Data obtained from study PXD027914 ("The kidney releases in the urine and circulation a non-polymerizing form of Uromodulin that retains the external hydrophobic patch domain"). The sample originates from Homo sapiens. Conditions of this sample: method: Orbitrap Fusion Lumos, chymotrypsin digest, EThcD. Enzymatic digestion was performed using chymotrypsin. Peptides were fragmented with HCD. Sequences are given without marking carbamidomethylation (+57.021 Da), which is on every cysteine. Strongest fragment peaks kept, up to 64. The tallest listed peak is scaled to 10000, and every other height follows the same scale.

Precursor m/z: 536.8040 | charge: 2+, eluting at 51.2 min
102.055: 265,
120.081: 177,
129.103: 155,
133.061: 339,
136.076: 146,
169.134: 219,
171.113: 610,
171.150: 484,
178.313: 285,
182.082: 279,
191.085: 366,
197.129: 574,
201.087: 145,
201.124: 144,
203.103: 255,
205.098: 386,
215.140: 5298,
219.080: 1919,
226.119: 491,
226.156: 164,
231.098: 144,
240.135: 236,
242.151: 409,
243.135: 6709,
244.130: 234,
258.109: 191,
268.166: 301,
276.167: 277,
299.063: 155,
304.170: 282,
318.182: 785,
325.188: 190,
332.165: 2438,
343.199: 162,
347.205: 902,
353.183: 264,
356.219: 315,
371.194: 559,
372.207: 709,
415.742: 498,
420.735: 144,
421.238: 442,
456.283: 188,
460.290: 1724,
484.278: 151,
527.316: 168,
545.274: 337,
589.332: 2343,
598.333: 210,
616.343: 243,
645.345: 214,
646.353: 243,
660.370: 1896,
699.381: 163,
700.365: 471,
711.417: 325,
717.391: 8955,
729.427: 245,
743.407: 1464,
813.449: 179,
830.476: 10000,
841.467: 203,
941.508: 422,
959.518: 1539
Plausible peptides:
1. LELGAEIART - 99%
Modified residues: none; Elemental formula: C46H81N13O16; Mass error: +1.0 ppm; Bonds covered: 8 of 9; Peptide ends: one end was not made by the enzyme
Marked peaks: 102.06 = y1-H2O, 171.11 = internal LG, 201.09 = internal AE, 215.14 = a2, 242.15 = internal LGA, 243.14 = b2, 258.11 = internal GAE, 276.17 = y2, 347.21 = y3, 356.22 = b3, 371.19 = internal ELGA, 415.74 = y8++, 456.28 = a5, 460.29 = y4, 484.28 = b5, 589.33 = y5, 660.37 = y6, 699.38 = y7-H2O, 700.37 = y7-NH3, 717.39 = y7, 813.45 = y8-NH3, 830.48 = y8, 941.51 = y9-H2O, 959.52 = y9